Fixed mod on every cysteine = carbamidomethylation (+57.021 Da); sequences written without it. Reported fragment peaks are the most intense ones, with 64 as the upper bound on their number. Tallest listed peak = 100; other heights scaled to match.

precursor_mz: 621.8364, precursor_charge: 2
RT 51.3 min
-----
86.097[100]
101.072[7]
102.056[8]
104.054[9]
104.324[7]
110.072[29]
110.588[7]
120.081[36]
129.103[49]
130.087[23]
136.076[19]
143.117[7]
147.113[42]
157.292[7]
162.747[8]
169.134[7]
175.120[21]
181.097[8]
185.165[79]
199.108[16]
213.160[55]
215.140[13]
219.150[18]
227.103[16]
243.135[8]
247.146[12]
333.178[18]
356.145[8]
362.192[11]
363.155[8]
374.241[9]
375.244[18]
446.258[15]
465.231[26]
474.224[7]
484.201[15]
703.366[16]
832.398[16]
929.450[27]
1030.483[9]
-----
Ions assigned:
ion	m/z
imm L/I	86.10
imm Q	101.07
imm E	102.06
y1-H2O	129.10
y1-NH3	130.09
y1	147.11
internal TP-H2O	181.10
a2	185.17
internal TP	199.11
b2	213.16
internal LT	215.14
internal PE	227.10
y3	333.18
internal PEE	356.15
y4	446.26
y8++	465.23
internal PEEQ	484.20
y6	703.37
y7	832.40
y8	929.45
What it could be:
  VLTPEEQLADK - 0.99
Modifications: none; Formula: C54H91N13O20; Theoretical neutral mass: 1241.6503 Da; Error: +6.4 ppm; Intensity explained: 68%

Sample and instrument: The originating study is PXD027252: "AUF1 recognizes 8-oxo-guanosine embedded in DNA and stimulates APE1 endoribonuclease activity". The sample is from Homo sapiens. The sample: treatment: bait: dsDNA with 8-oxo-riboG. The digest was prepared with trypsin. Fragmentation was carried out by HCD, with Q Exactive as the instrument.